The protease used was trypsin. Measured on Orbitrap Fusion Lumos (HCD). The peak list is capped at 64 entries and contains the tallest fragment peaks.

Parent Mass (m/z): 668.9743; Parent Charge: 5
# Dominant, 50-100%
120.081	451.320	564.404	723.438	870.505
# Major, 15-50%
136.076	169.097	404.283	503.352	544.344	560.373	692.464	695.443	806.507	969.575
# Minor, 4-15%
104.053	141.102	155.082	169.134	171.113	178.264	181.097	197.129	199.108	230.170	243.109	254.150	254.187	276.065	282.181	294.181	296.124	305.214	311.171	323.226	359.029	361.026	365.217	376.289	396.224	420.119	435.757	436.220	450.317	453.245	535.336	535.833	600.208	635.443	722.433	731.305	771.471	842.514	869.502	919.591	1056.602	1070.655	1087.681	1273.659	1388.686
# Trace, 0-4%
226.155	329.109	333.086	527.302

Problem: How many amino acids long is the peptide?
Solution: It contains 27 residues.

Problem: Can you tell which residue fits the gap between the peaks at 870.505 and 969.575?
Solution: Measured gap 99.070 versus residue mass 99.068: a match to valine (V).

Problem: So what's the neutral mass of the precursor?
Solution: Taking the proton mass 1.00728 off the m/z and then multiplying by 5 gives 3339.835 Da.

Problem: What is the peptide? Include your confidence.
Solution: (tmtpro)-VVGYFVSGC(cam)DPTIMGIGPVPAINGALK(tmtpro)
Probability correct: 0.99

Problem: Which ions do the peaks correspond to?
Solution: 104.053 (imm M), 120.081 (imm F), 136.076 (imm Y), 141.102 (PA-CO internal), 155.082 (GP internal), 169.097 (PA internal), 169.134 (PV-CO internal), 171.113 (GI internal), 181.097 (PT-H2O internal), 197.129 (PV internal), 199.108 (PT internal), 243.109 (NGA internal), 254.150 (GPV internal), 276.065 (C(cam)D internal), 282.181 (PAI internal), 294.181 (PVP internal), 305.214 (intact tag), 333.086 (GC(cam)D internal), 365.217 (PVPA internal), 376.289 (a1), 396.224 (PAIN internal), 404.283 (b1), 420.119 (SGC(cam)D internal), 451.320 (y1), 453.245 (PAING internal), 503.352 (b2), 535.833 (y8-NH3^2+), 544.344 (y8^2+), 560.373 (b3), 564.404 (y2), 635.443 (y3), 692.464 (y4), 695.443 (a4), 723.438 (b4), 806.507 (y5), 842.514 (a5), 870.505 (b5), 919.591 (y6), 969.575 (b6), 1056.602 (b7), 1070.655 (y8-NH3), 1087.681 (y8), 1273.659 (b9), 1388.686 (b10)

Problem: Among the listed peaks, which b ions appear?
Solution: b1, b2, b3, b4, b5, b6, b7, b9 and b10.

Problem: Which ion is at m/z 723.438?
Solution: The signal at m/z 723.438 corresponds to b4, namely the first 4 residues (VVGY), charge 1+.

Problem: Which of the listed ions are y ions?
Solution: y1, y2, y3, y4, y5, y6 and y8.

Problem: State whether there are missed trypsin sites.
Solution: None.